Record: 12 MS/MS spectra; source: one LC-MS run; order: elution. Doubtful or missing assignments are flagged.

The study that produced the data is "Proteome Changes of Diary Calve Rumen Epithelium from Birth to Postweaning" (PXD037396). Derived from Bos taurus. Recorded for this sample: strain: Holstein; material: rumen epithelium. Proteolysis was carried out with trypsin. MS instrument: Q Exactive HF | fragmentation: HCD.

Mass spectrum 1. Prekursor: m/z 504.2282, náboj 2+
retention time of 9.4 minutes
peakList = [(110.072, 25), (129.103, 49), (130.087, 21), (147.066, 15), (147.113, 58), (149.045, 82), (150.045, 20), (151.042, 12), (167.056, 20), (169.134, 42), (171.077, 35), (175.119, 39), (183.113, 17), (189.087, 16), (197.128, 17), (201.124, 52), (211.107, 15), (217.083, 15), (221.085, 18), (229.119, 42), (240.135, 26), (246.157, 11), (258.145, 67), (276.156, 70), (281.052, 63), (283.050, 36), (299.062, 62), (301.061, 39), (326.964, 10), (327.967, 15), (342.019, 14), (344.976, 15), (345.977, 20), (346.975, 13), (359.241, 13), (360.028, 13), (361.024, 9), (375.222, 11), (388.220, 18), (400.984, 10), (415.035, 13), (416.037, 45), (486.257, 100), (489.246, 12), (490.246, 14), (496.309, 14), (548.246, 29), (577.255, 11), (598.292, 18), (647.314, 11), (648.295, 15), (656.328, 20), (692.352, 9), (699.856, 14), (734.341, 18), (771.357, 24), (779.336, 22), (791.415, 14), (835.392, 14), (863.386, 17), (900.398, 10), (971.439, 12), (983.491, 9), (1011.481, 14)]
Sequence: VEMASGEER - highly likely
Formula: C39H66N12O17S; Share of listed intensity explained: 12%; Protein match: Microtubule-associated protein 4 (MAP4, P36225); Residues: 227-235
Peak annotations:
- 175.119: y1
- 201.124: a2
- 211.107: b2-H2O
- 229.119: b2
- 577.255: y5
- 648.295: y6
- 779.336: y7

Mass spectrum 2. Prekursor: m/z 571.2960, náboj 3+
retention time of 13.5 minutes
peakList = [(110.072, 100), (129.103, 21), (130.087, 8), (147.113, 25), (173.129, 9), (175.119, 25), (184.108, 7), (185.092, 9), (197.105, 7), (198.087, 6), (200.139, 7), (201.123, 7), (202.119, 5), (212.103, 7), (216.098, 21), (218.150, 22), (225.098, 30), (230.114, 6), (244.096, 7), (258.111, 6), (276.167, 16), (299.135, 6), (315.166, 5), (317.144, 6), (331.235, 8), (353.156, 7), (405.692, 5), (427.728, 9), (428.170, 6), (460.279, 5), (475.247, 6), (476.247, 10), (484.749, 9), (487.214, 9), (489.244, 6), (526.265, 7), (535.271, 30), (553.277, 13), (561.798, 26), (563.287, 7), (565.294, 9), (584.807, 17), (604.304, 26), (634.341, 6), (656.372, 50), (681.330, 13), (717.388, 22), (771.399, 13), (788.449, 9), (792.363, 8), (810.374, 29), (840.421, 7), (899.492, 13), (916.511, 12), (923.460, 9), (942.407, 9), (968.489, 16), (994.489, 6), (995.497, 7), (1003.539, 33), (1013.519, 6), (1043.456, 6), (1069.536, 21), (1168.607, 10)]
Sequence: QTSQVVTGGHIQAETR - almost certain
Formula: C70H118N24O26; Share of listed intensity explained: 49%; Protein match: Cornulin (CRNN, A0A3Q1M0A1)
Peak annotations:
- 110.072: immonium H
- 173.129: internal-VT-CO
- 175.119: y1
- 198.087: internal-SQ-H2O
- 201.123: internal-VT
- 202.119: a2
- 212.103: b2-H2O
- 216.098: internal-SQ
- 230.114: b2
- 276.167: y2
- 299.135: b3-H2O
- 315.166: internal-SQV
- 317.144: b3
- 353.156: internal-TGGH
- 427.728: y7^2
- 476.247: y4
- 484.749: y9^2
- 489.244: b10-H2O^2
- 526.265: b5-H2O
- 535.271: y10^2
- 565.294: precursor-H2O^3
- 584.807: y11^2
- 604.304: y5
- 634.341: y12^2
- 717.388: y6
- 840.421: b9-H2O
- 968.489: y9
- 995.497: b10
- 1069.536: y10
- 1168.607: y11

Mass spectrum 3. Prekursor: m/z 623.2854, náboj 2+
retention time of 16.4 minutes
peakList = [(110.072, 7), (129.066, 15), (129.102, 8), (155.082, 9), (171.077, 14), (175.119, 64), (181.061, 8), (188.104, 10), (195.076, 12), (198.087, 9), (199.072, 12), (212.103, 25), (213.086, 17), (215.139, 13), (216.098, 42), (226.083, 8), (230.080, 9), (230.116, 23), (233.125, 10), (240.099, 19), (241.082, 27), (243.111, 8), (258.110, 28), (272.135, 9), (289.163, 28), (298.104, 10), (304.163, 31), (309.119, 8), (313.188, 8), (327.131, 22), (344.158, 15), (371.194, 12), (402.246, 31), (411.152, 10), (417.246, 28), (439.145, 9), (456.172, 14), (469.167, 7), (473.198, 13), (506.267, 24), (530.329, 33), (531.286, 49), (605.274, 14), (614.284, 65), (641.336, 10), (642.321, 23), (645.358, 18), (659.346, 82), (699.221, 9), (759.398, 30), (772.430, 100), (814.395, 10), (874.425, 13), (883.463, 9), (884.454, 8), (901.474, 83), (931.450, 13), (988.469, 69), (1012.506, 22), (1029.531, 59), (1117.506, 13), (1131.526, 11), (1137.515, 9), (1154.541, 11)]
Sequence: QEGGDNDLIER - almost certain
Formula: C49H80N16O22; Share of listed intensity explained: 36%; Protein match: Adenylosuccinate lyase (ADSL, A3KN12); Residues: 422-432
Peak annotations:
- 175.119: y1
- 230.116: a2
- 240.099: b2-H2O
- 241.082: b2-NH3
- 258.110: b2
- 298.104: b3-NH3
- 304.163: y2
- 371.194: y6-H2O^2
- 417.246: y3
- 469.167: b5-H2O
- 530.329: y4
- 614.284: precursor-H2O^2
- 645.358: y5
- 699.221: b7-NH3
- 759.398: y6
- 874.425: y7
- 931.450: y8
- 988.469: y9
- 1117.506: y10

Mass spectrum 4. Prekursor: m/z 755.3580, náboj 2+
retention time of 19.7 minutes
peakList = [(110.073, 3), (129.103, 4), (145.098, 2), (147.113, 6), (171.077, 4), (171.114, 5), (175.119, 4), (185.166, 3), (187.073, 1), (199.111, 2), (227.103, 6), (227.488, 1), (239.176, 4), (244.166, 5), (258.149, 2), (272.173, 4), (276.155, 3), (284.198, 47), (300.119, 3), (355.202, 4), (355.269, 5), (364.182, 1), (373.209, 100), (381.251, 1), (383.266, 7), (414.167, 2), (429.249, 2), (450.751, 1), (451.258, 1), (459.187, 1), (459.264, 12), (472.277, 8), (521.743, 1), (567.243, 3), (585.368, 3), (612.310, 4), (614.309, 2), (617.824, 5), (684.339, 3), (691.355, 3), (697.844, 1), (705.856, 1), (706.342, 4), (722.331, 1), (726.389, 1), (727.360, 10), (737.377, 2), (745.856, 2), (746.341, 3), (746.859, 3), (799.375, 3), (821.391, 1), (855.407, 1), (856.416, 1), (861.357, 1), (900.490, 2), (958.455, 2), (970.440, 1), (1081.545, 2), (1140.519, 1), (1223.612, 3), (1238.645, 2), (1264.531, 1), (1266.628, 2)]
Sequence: DADLHHVAC[+57.0215]NMVK - highly likely
Formula: C62H100N20O20S2; Share of listed intensity explained: 8%; Protein match: Chromosome 3 C1orf50 homolog (C3H1orf50, F1MZT6); Residues: 111-123
Peak annotations:
- 110.073: immonium H
- 129.103: y1-H2O
- 147.113: y1
- 187.073: b2
- 567.243: b10^2
- 697.844: y12^2
- 722.331: y6
- 746.341: precursor-H2O^2
- 821.391: y7
- 958.455: y8
- 1264.531: b11

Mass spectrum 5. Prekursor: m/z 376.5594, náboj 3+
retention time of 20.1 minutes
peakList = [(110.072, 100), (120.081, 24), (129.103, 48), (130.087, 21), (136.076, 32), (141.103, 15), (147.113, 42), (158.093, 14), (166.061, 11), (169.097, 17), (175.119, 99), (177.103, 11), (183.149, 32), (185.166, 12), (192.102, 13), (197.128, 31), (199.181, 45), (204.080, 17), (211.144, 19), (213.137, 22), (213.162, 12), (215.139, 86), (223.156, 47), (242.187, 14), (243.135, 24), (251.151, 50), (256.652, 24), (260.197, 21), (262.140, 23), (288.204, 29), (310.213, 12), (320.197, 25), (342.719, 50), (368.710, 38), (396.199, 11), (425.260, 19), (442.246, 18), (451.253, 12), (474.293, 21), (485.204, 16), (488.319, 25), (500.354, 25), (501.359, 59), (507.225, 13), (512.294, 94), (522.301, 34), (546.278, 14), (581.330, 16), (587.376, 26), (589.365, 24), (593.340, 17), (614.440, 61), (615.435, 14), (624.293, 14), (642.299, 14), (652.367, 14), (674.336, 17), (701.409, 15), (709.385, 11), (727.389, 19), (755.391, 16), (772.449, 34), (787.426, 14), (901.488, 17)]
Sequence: LLEAGRPMIK - highly likely
Formula: C50H90N14O13S; Share of listed intensity explained: 16%; Protein match: Short/branched chain specific acyl-CoA dehydrogenase, mitochondrial (ACADSB, Q5EAD4); Residues: 356-365
Peak annotations:
- 129.103: y1-H2O
- 130.087: y1-NH3
- 147.113: y1
- 199.181: a2
- 242.187: y2-H2O
- 260.197: y2
- 442.246: y8-H2O^2
- 451.253: y8^2
- 701.409: y6
- 772.449: y7
- 901.488: y8

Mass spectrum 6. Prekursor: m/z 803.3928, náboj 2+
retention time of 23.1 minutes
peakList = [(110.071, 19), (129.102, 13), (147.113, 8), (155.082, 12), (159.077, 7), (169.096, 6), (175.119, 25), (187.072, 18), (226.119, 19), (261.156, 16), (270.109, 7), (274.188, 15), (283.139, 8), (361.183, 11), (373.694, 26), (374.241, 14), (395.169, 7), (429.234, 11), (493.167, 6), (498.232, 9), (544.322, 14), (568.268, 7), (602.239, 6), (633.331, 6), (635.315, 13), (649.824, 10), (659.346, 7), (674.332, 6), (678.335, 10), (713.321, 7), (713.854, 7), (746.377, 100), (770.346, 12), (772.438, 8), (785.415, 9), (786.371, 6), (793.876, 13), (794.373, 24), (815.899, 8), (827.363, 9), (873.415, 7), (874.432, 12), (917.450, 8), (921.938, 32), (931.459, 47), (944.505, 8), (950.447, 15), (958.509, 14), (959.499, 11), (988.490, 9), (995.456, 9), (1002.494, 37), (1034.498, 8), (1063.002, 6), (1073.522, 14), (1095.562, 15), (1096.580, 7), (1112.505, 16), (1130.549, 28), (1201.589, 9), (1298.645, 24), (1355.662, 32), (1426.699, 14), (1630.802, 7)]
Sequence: KMNMLAGPQPYGGNK - highly likely
Formula: C69H112N20O20S2; Share of listed intensity explained: 21%; Protein match: Tankyrase 1 binding protein 1 (TNKS1BP1, A0A3Q1N4H7); Residues: 80-94
Peak annotations:
- 129.102: y1-H2O
- 147.113: y1
- 261.156: y2
- 373.694: b7^2
- 635.315: y6
- 746.377: b7
- 917.450: y9
- 988.490: y10

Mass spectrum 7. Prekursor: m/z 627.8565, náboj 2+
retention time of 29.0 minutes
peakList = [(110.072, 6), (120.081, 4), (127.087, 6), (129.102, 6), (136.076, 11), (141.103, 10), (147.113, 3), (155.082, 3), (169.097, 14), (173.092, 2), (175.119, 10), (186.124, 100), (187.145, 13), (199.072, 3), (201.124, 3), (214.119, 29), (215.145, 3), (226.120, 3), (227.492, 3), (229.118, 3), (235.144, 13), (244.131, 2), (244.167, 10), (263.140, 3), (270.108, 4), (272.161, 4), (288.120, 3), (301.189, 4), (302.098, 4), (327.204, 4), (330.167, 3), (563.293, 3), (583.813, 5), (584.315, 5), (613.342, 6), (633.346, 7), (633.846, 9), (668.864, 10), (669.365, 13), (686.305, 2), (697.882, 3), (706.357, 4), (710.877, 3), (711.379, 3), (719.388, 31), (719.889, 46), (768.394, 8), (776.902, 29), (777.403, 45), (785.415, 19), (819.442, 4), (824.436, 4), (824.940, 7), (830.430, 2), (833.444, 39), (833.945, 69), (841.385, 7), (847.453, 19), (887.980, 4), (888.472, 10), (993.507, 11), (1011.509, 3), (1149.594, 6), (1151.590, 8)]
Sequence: KDLIPAEEALR - highly likely
Formula: C55H95N15O18; Share of listed intensity explained: 6%; Protein match: Plectin (PLEC, A0A3Q1MRS3); Residues: 3953-3963
Peak annotations:
- 175.119: y1
- 226.120: b2-H2O
- 244.131: b2
- 768.394: y7-NH3
- 785.415: y7

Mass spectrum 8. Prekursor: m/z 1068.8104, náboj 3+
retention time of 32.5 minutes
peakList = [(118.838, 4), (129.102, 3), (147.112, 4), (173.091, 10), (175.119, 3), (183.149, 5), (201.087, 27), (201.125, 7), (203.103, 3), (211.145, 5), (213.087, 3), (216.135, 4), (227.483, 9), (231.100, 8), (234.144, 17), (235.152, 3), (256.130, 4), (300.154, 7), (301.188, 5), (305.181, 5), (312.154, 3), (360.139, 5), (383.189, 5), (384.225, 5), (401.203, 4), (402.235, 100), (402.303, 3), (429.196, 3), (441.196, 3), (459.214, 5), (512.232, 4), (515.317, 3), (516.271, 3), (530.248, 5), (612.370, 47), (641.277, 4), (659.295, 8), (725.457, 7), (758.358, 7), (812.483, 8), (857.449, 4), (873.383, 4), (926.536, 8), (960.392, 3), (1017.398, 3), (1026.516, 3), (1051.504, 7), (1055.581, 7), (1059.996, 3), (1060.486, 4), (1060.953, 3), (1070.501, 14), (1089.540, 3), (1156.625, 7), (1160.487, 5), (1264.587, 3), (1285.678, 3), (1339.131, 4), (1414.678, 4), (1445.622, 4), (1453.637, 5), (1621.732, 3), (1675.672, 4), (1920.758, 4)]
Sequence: AEVTEEVEDGKEEDDDEETENSLPIPASK - almost certain
Formula: C131H206N32O61; Share of listed intensity explained: 74%; Protein match: non-specific serine/threonine protein kinase (SLK, G3X696); Residues: 309-337
Peak annotations:
- 129.102: y1-H2O
- 147.112: y1
- 173.091: a2
- 183.149: internal-LP-CO
- 201.087: b2
- 201.125: internal-VT
- 211.145: internal-LP
- 216.135: y2-H2O
- 234.144: y2
- 256.130: internal-PAS
- 300.154: b3
- 305.181: y3
- 360.139: internal-TEE
- 383.189: b4-H2O
- 384.225: y4-H2O
- 401.203: b4
- 402.235: y4
- 512.232: b5-H2O
- 515.317: y5
- 530.248: b5
- 612.370: y6
- 641.277: b6-H2O
- 659.295: b6
- 725.457: y7
- 758.358: b7
- 812.483: y8
- 926.536: y9
- 960.392: b17^2
- 1055.581: y10
- 1156.625: y11
- 1264.587: y23-H2O^2
- 1285.678: y12
- 1414.678: y13
- 1445.622: b13
- 1675.672: b15

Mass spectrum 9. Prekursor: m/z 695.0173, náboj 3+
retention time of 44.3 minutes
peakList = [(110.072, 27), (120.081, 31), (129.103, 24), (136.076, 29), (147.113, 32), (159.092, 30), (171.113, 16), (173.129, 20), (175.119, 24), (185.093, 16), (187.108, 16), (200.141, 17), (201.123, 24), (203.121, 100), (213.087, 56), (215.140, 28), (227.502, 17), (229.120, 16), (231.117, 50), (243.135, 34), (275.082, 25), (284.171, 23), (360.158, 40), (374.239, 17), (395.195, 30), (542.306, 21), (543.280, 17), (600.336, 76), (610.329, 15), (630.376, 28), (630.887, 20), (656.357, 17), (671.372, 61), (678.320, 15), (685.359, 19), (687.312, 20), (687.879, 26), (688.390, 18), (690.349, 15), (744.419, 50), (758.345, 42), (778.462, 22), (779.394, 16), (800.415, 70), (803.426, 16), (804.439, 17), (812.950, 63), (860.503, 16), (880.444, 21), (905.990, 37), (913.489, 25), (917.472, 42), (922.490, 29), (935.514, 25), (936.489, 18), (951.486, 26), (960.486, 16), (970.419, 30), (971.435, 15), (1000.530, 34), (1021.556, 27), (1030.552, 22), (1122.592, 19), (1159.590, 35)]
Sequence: C[+57.0215]PSVSVGAPDLSLEAPEGGIK - almost certain
Formula: C89H147N23O32S; Share of listed intensity explained: 24%; Protein match: AHNAK nucleoprotein (AHNAK, A0A3Q1NE82); Residues: 5124-5144
Peak annotations:
- 129.103: y1-H2O
- 147.113: y1
- 374.239: y4
- 600.336: y6
- 671.372: y7
- 687.312: b7
- 690.349: y14-NH3^2
- 758.345: b8
- 800.415: y8
- 913.489: y9
- 970.419: b10
- 1000.530: y10

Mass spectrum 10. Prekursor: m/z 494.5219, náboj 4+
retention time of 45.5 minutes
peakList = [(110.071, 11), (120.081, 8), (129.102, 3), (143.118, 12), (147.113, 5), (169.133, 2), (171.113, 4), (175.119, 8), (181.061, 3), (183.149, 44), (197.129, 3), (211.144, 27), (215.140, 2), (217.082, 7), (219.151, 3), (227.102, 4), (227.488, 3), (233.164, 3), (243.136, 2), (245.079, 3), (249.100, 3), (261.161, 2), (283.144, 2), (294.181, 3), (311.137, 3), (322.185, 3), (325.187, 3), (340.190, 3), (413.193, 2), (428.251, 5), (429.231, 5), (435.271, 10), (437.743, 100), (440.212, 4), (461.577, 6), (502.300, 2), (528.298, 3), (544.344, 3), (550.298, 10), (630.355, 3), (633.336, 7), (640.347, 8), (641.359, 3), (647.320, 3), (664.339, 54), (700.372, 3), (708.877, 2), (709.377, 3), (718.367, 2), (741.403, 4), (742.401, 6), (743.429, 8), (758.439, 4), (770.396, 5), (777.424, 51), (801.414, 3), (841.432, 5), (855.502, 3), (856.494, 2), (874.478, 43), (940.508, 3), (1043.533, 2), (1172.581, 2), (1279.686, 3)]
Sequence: GIIFQHPEIVAHMDLVR - highly likely
Formula: C90H143N25O23S; Share of listed intensity explained: 15%; Protein match: Laminin subunit alpha-2 (LAMA2, F1MMT2); Residues: 1215-1231
Peak annotations:
- 110.071: immonium H
- 120.081: immonium F
- 143.118: a2
- 171.113: b2
- 175.119: y1
- 243.136: y4-NH3^2
- 502.300: y4
- 633.336: y5
- 640.347: y11^2
- 700.372: y12-NH3^2
- 708.877: y12^2
- 709.377: y12^2 M+1
- 770.396: y6
- 841.432: y7
- 940.508: y8
- 1279.686: y11

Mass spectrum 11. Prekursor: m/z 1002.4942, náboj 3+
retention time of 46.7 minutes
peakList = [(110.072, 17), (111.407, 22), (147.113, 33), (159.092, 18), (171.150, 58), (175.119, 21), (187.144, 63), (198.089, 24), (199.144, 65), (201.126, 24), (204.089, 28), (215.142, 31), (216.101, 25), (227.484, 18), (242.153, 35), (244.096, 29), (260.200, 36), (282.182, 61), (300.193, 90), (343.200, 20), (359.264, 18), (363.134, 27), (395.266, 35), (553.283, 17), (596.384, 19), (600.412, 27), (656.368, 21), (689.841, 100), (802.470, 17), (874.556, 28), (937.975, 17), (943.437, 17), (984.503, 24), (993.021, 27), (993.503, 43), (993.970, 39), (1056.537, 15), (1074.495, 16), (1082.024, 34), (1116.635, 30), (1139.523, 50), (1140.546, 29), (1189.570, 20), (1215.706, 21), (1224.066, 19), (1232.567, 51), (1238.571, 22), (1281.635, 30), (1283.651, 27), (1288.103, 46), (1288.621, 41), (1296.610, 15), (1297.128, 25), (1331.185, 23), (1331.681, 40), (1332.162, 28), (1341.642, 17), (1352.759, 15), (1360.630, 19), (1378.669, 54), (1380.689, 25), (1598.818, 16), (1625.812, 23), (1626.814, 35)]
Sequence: VVTIQSVDSNMC[+57.0215]C[+57.0215]GTHVSNLSDLQVIK as its M+1 isotope - about even; VVTIESVDSNMC[+57.0215]C[+57.0215]GTHVSNLSDLQVIK - less likely
Peak annotations (top candidate):
- 110.072: immonium H
- 147.113: y1
- 171.150: a2
- 199.144: b2
- 260.200: y2
- 282.182: b3-H2O
- 300.193: b3
- 343.200: internal-TIQ
- 359.264: y3
- 395.266: b4-H2O
- 600.412: y5
- 802.470: y7
- 1082.024: y19^2
- 1116.635: y10
- 1139.523: y20^2
- 1215.706: y11
- 1224.066: y22-NH3^2
- 1232.567: y22^2
- 1288.103: y23-NH3^2
- 1296.610: y23^2
- 1352.759: y12

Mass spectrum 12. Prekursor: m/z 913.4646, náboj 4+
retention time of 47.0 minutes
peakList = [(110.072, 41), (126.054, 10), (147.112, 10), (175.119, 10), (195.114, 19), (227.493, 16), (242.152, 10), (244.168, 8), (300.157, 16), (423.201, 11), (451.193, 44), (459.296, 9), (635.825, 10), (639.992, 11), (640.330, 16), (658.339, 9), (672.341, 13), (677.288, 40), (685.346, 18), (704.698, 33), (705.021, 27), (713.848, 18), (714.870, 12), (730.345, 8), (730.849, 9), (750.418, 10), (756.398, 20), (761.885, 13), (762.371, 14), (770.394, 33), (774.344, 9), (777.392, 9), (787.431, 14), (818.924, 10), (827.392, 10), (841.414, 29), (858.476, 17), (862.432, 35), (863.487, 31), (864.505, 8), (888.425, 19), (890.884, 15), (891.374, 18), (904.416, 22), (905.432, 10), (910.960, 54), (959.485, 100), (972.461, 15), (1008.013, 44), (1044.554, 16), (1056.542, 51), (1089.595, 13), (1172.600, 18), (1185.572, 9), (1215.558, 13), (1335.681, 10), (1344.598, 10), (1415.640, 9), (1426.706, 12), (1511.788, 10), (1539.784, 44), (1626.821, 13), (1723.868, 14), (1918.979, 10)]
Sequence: [+42.0106]-AAEHPEPPKGELQLPPPPPPGHYGAWAAQELQAK - almost certain
Formula: C168H248N44O48; Share of listed intensity explained: 66%; Protein match: SF3B2 protein (SF3B2, A4FV01); Residues: 2-35
Peak annotations:
- 110.072: immonium H
- 147.112: y1
- 195.114: internal-PP
- 242.152: internal-LQ
- 300.157: internal-GEL
- 423.201: a4
- 451.193: b4
- 459.296: y4
- 639.992: y18^3
- 640.330: y18^3 M+1
- 672.341: y19^3
- 677.288: b6
- 704.698: y20^3
- 713.848: b13^2
- 761.885: b14-NH3^2
- 770.394: b14^2
- 774.344: b7
- 787.431: y7
- 818.924: b15^2
- 858.476: y8
- 862.432: y16^2
- 910.960: y17^2
- 959.485: y18^2
- 1008.013: y19^2
- 1044.554: y9
- 1056.542: y20^2
- 1172.600: y11
- 1185.572: b11
- 1335.681: y12
- 1426.706: b13
- 1511.788: a14
- 1539.784: b14
- 1626.821: y15
- 1723.868: y16